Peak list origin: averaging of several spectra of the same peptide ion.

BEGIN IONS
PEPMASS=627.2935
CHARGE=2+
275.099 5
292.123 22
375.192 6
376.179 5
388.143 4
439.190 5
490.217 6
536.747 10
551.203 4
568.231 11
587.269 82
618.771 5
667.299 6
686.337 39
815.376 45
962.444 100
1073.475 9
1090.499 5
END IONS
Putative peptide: YQFEVPDEAR
Conf.: 99%
Modifications: none; Calculated monoisotopic mass: 1252.5724 Da
Annotated peaks: 375.19 y3, 490.22 y4, 587.27 y5, 686.34 y6, 815.38 y7, 962.44 y8, 1090.50 y9, 292.12 b2, 439.19 b3, 568.23 b4, 667.30 b5, 1073.48 y9-NH3, 536.75 y9-H2O++, 275.10 b2-NH3, 551.20 b4-NH3, 618.77 precursor-NH3++, 376.18 FEV internal

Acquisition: The sample was taken from Zea mays. Precursor fragmentation: CID.